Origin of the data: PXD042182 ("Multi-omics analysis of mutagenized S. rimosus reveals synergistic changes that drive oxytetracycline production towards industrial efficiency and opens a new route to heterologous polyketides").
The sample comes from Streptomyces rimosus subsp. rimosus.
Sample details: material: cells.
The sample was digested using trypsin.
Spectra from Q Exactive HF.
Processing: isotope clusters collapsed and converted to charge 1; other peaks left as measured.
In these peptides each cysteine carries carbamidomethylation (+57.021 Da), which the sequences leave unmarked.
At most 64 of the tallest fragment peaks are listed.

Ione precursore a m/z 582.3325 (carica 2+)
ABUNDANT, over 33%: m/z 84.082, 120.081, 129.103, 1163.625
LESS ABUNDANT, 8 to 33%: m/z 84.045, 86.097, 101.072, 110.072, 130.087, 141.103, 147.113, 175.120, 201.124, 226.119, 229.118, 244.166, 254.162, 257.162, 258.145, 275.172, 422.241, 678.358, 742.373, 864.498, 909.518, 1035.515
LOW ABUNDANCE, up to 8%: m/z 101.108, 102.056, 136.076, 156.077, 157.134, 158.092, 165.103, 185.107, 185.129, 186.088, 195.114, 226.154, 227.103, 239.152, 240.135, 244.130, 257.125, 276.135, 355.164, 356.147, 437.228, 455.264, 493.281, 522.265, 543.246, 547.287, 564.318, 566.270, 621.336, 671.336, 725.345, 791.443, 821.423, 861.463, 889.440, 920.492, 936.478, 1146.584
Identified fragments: {"84.082": "imm(K-NH3)", "129.103": "y1-H2O+", "86.097": "imm(L/I)", "244.166": "y2+", "110.072": "imm(H)", "147.113": "y1+", "864.498": "y8+", "130.087": "y1-NH3+", "84.045": "imm(E-H2O)", "101.108": "imm(K)", "920.492": "b8+", "102.056": "imm(E)", "226.154": "y2-H2O+", "821.423": "b7+", "566.270": "b4+", "437.228": "b3+"}
Possible peptides:
#1 IWHEVVGVPK: 99%
Mass error: +0.5 ppm; Share of listed intensity explained: 44%; Bonds covered: 6 of 9; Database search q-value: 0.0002; Protein: Alanine--tRNA ligase (alaS2, A0ABY3ZA84); Organism: Streptomyces rimosus; Precursor neutral mass: 1162.650 Da; Order taken from the database: I1-W2, V5-G7